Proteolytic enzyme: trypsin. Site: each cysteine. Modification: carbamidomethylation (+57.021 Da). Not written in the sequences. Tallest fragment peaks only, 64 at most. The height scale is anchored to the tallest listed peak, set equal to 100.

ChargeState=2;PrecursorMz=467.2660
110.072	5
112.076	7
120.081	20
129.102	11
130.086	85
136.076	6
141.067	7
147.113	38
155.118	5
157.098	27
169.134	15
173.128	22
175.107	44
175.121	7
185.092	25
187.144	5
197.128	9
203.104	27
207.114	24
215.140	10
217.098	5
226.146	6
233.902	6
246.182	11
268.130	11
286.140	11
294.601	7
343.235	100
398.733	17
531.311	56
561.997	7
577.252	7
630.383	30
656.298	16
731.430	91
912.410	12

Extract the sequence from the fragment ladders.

Precursor (2+) at m/z 467.2660: neutral mass 932.517 Da.

y-ion ladder, read starting at the C-terminus, from H2O plus a proton (19.018):
y1 147.113: +128.095 = K
y2 246.182: +99.069 = V
y3 343.235: +97.053 = P
y5 531.311: +188.076 = maybe G + M, or S + T; order not shown
y6 630.383: +99.072 = V
y7 731.430: +101.047 = T
From the last y ion to the whole peptide (MH+): 202.09 = maybe A + M, or T + T; order not shown

Combined: <202.09>TV<188.076>PVK. These steps give only the mass of each gap.

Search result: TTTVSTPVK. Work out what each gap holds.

TT weighs 202.095, for the gap of 202.09.
ST weighs 188.080, for the gap of 188.076.
Calculated mass 932.518 Da; observed 932.517 Da.

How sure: 99%
Identified fragments: 129.102 (y1-18) | 130.086 (y1-17) | 147.113 (y1) | 169.134 (int(PV-28)) | 175.107 (a2) | 185.092 (b2-18) | 197.128 (int(PV)) | 203.104 (b2) | 246.182 (y2) | 286.140 (b3-18) | 343.235 (y3) | 531.311 (y5) | 630.383 (y6) | 731.430 (y7)